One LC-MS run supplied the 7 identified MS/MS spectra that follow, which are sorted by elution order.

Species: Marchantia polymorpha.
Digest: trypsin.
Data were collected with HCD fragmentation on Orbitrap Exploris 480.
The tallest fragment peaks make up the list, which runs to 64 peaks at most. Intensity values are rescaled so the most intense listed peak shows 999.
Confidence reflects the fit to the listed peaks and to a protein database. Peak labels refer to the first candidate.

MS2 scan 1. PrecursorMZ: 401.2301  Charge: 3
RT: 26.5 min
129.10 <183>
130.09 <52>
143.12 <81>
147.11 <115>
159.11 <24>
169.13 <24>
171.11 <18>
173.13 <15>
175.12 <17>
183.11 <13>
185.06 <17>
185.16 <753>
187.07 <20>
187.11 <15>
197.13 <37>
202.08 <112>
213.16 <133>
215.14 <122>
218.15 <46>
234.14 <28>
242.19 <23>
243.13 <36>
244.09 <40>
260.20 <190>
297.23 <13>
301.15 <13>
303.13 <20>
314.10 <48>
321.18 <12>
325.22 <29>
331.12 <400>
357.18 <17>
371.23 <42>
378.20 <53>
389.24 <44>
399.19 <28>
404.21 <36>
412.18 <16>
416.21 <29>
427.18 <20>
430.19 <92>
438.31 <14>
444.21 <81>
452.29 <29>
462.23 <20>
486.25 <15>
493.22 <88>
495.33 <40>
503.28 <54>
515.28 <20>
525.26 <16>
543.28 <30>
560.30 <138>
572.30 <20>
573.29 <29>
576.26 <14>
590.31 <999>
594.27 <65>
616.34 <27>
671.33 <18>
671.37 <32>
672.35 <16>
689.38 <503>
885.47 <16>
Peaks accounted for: 147.11 = y1, 234.14 = y2, 321.18 = y3, 378.20 = y4, 493.22 = y5, 594.27 = y6, 171.11 = b2, 495.33 = b5, 129.10 = y1-H2O, 130.09 = y1-NH3, 576.26 = y6-H2O, 885.47 = y9-H2O, 143.12 = a2
Matches:
* AVKPVLTN[Deamidated]GSSK, 90%
Calculated mass: 1200.6714 Da
Bonds covered: 8 of 11
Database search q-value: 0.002
Precursor neutral mass: 1200.668 Da
Order taken from the database: A1-V2, K3-V5

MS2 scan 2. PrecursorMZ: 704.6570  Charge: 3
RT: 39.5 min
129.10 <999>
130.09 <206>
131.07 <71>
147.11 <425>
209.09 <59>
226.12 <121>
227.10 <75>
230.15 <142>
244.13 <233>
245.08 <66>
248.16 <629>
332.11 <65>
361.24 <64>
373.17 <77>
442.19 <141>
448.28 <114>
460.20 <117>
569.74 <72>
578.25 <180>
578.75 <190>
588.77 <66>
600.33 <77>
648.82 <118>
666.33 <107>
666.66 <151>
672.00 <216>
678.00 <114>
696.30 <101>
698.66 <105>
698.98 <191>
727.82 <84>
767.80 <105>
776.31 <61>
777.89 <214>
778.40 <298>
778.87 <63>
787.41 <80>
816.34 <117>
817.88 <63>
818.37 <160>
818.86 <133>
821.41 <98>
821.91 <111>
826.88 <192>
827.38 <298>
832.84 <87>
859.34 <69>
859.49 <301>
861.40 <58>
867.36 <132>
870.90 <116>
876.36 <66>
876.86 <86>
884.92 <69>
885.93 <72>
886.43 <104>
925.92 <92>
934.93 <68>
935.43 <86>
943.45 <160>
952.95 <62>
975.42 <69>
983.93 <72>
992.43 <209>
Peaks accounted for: 147.11 = y1, 248.16 = y2, 361.24 = y3, 448.28 = y4, 859.49 = y8, 648.82 = y12 2+, 826.88 = y16 2+, 934.93 = y18 2+, 992.43 = y19 2+, 244.13 = b2, 373.17 = b3, 460.20 = b4, 816.34 = b8, 776.31 = b15 2+, 832.84 = b16 2+, 876.36 = b17 2+, 129.10 = y1-H2O, 130.09 = y1-NH3, 230.15 = y2-H2O, 777.89 = y16-H3PO4 2+, 817.88 = y16-H2O 2+, 818.37 = y16-NH3 2+, 821.41 = y17-H3PO4 2+, 861.40 = y17-H2O 2+, 885.93 = y18-H3PO4 2+, 925.92 = y18-H2O 2+, 943.45 = y19-H3PO4 2+, 226.12 = b2-H2O, 227.10 = b2-NH3, 442.19 = b4-H2O, 578.25 = b12-H3PO4 2+, 827.38 = b17-H3PO4 2+, 867.36 = b17-H2O 2+, 672.00 = precursor-H3PO4 3+, 698.66 = precursor-H2O 3+, 698.98 = precursor-NH3 3+, 245.08 = DE internal, 332.11 = DES internal, 578.75 = b12-H3PO4 2+ isotope, 821.91 = y17-H3PO4 2+ isotope, 876.86 = b17 2+ isotope, 886.43 = y18-H3PO4 2+ isotope, 935.43 = y18 2+ isotope
Matches:
* KDESPGSDGGRS[Phospho]PSNLSITK, 95%
Calculated mass: 2110.9532 Da
Bonds covered: 11 of 19
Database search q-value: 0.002
Precursor neutral mass: 2110.949 Da
Order taken from the database: P5-D8, G9-S12, P13-N15

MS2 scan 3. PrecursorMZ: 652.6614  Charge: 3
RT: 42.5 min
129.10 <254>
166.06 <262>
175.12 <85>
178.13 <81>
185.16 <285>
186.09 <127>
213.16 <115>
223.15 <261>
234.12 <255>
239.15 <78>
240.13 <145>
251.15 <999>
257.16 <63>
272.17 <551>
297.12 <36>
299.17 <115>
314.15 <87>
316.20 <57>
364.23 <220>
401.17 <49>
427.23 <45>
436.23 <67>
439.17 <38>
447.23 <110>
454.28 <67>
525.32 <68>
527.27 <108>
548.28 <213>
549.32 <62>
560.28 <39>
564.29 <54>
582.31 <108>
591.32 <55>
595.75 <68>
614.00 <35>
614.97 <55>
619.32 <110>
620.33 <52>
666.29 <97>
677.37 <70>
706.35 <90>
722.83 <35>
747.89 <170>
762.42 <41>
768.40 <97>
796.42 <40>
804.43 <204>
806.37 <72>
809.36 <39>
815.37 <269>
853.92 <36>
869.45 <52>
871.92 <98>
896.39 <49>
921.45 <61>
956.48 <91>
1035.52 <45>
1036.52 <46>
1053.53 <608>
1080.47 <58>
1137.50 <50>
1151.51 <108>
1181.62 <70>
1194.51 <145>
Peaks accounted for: 175.12 = y1, 272.17 = y2, 439.17 = y3, 1151.51 = y10, 614.97 = y16 3+, 251.15 = b2, 364.23 = b3, 677.37 = b6, 454.28 = y4-H3PO4, 525.32 = y5-H3PO4, 768.40 = y7-H3PO4, 869.45 = y8-H3PO4, 956.48 = y9-H3PO4, 1053.53 = y10-H3PO4, 527.27 = y10-H3PO4 2+, 1181.62 = y11-H3PO4, 591.32 = y11-H3PO4 2+, 747.89 = y14-H3PO4 2+, 804.43 = y15-H3PO4 2+, 223.15 = a2, 186.09 = GQ internal, 257.16 = QK internal, 299.17 = IGQ internal, 314.15 = GQQ internal, 401.17 = PSTD internal, 427.23 = IGQQ internal, 436.23 = HIGQ internal
Matches:
* LHIGQQKPSTDQAIS[Phospho]PR, 99%
Calculated mass: 1954.9626 Da
Bonds covered: 8 of 16
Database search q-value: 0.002
Precursor neutral mass: 1954.962 Da
Order taken from the database: G4-Q6, P8-I14

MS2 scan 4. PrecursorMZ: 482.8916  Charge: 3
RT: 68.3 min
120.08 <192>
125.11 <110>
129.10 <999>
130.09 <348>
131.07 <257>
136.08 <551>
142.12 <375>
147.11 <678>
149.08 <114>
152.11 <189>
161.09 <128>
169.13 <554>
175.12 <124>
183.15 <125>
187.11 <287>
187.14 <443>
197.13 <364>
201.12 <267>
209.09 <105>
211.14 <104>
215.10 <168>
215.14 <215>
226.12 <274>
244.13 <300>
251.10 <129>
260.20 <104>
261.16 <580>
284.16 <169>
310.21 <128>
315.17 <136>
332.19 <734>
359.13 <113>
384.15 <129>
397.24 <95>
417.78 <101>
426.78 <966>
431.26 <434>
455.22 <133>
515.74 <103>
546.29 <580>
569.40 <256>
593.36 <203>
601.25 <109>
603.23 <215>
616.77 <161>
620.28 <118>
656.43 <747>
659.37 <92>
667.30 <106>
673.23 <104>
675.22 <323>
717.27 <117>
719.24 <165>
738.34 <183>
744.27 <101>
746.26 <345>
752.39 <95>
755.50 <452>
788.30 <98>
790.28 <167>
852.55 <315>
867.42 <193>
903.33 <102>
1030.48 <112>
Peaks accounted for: 147.11 = y1, 261.16 = y2, 332.19 = y3, 431.26 = y4, 546.29 = y5, 659.37 = y6, 867.42 = y8, 1030.48 = y9, 515.74 = y9 2+, 616.77 = y11 2+, 667.30 = y12 2+, 215.14 = b2, 717.27 = b6, 788.30 = b7, 129.10 = y1-H2O, 130.09 = y1-NH3, 244.13 = y2-NH3, 315.17 = y3-NH3, 197.13 = b2-H2O, 284.16 = b3-H2O, 187.14 = a2, 136.08 = imm Y
Matches:
* LTSDYDALDVANK with a sodium ion in place of a proton (+21.982 Da); the site is not settled, 90%
Precursor neutral mass: 1445.653 Da

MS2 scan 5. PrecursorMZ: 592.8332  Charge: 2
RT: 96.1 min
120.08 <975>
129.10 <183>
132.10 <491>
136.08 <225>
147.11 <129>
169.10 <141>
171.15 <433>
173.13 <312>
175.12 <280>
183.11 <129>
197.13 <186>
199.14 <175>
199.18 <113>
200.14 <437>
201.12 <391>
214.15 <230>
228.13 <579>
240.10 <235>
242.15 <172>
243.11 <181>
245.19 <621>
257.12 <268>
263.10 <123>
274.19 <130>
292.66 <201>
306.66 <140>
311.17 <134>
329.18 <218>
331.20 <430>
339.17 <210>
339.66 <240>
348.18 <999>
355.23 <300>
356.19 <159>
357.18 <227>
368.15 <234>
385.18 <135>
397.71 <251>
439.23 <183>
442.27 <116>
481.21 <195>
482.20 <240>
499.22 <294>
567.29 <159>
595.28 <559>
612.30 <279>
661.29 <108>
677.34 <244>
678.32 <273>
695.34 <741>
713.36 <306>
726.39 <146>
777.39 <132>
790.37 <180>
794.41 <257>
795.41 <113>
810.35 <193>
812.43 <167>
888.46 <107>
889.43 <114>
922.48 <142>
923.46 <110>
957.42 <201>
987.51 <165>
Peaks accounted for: 132.10 = y1, 245.19 = y2, 257.12 = b2, 385.18 = b3, 499.22 = b4, 713.36 = b6, 812.43 = b7, 355.23 = y3-H2O, 240.10 = b2-NH3, 368.15 = b3-NH3, 481.21 = b4-H2O, 482.20 = b4-NH3, 595.28 = b5-NH3, 695.34 = b6-H2O, 794.41 = b7-H2O, 922.48 = b8-H2O, 923.46 = b8-NH3, 311.17 = NIT-H2O internal, 329.18 = NIT internal, 356.19 = QNI internal
Matches:
* QQQNITVQLL, 99%
Calculated mass: 1183.6561 Da
Bonds covered: 7 of 9
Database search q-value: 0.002
Precursor neutral mass: 1183.652 Da
Order taken from the database: I5-T6

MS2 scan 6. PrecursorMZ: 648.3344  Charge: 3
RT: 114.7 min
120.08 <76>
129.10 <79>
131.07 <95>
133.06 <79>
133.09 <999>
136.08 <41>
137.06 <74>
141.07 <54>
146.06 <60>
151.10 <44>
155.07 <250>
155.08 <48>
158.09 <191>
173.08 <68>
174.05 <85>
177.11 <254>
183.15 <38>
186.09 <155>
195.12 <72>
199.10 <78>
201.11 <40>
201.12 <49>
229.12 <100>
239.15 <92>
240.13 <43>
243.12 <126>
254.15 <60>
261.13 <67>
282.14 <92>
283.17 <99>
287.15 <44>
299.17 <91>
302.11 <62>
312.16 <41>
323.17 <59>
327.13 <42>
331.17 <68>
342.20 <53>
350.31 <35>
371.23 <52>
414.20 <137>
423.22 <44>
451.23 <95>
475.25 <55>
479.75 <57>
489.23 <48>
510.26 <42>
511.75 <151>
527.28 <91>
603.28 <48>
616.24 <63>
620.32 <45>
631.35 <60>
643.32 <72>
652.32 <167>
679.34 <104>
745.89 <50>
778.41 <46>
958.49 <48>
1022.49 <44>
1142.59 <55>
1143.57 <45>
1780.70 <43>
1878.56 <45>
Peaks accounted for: 451.23 = y3, 679.34 = y5, 778.41 = y6, 1022.49 = y8, 511.75 = y8 2+, 652.32 = y11 2+, 186.09 = b2, 299.17 = b3, 414.20 = b4, 527.28 = b5, 129.10 = y1-H2O, 479.75 = y8-CH4SO 2+, 1142.59 = y10-CH4SO, 620.32 = y11-CH4SO 2+, 643.32 = y11-H2O 2+, 282.14 = b3-NH3, 510.26 = b5-NH3, 158.09 = a2, 342.20 = LDL internal
Matches:
* NALDLLPPSPM[Oxidation]VLDNW[Trp->Kynurenin]K, 85%
* something unlisted, 15%
Calculated mass: 1941.9870 Da
Bonds covered: 9 of 16
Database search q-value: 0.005
Precursor neutral mass: 1941.981 Da
Order taken from the database: N1-A2, P7-S9, P10-M11, L13-D14, N15-K17

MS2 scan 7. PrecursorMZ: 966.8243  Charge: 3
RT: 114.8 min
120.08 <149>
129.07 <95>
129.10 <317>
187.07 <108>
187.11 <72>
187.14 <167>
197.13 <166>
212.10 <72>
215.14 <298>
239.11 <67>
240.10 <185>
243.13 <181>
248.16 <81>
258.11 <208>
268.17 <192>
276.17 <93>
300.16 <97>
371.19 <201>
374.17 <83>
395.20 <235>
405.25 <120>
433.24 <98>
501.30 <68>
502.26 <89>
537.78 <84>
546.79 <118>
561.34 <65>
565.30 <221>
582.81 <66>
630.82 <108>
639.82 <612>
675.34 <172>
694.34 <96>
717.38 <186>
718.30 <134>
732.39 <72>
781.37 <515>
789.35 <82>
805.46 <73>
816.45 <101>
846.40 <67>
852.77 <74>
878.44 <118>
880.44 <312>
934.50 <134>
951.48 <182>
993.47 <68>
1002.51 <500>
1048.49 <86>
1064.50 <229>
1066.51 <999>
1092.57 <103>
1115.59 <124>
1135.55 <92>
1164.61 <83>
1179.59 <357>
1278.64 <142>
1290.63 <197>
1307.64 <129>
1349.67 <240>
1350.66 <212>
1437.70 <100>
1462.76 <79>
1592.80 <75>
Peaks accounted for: 248.16 = y2, 395.20 = y3, 565.30 = y5, 694.34 = y6, 781.37 = y7, 880.44 = y8, 951.48 = y9, 1066.51 = y10, 1179.59 = y11, 1307.64 = y12, 215.14 = b2, 433.24 = b4, 561.34 = b5, 805.46 = b7, 934.50 = b8, 1092.57 = b10, 546.79 = b10 2+, 1278.64 = b12, 639.82 = b12 2+, 1349.67 = b13, 675.34 = b13 2+, 1462.76 = b14, 129.10 = y1-H2O, 501.30 = y5-CH4SO, 717.38 = y7-CH4SO, 816.45 = y8-CH4SO, 1002.51 = y10-CH4SO, 1048.49 = y10-H2O, 1115.59 = y11-CH4SO, 1290.63 = y12-NH3, 197.13 = b2-H2O, 268.17 = b3-H2O, 502.26 = b9-H2O 2+, 537.78 = b10-H2O 2+, 630.82 = b12-H2O 2+, 187.14 = a2, 405.25 = a4, 187.07 = AD internal, 187.11 = VS internal, 240.10 = EQ-H2O internal, 243.13 = LE internal, 258.11 = EQ internal, 276.17 = FK internal, 300.16 = DAL internal, 371.19 = LEQ internal, 374.17 = PFE internal, 120.08 = imm F
Matches:
* LTAFKPFESAADALEQIN[Deamidated]AVSEGIM[Oxidation]TK, 90%
Calculated mass: 2897.4368 Da
Bonds covered: 19 of 26
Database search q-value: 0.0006
Precursor neutral mass: 2897.451 Da
Order taken from the database: L1-T2, A3-F4, P6-F7, S9-A10, A11-D12, G23-I24, T26-K27